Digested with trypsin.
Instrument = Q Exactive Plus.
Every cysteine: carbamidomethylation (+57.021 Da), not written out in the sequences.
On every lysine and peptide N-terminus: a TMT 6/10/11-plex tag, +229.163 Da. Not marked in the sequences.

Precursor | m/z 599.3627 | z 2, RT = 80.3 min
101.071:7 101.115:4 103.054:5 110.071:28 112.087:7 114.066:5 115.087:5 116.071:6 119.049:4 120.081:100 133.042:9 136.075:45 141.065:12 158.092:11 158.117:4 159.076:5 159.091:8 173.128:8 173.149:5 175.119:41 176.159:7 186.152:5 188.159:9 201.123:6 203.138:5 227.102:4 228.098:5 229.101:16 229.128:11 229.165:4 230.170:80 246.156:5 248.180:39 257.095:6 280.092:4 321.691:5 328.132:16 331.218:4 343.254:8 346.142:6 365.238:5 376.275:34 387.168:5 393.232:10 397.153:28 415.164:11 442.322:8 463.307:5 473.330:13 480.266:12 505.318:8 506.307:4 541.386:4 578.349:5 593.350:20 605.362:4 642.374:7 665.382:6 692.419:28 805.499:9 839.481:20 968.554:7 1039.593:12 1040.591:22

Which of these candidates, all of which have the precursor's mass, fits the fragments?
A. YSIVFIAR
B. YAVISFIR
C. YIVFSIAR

Choose A, YSIVFIAR. b and y ions matched in the spectrum: 9 for A, 3 for B and 7 for C.

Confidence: very high
Marked peaks: {"imm(R-NH3)": 112.09, "imm(F)": 120.08, "imm(Y)": 136.08, "y1-NH3+": 158.09, "y1+": 175.12, "y2-NH3+": 229.13, "intact tag": 230.17, "y2+": 246.16, "a1+": 365.24, "b1+": 393.23, "b2+": 480.27, "y4+": 506.31, "b3+": 593.35, "b4+": 692.42, "y7+": 805.50, "b5+": 839.48}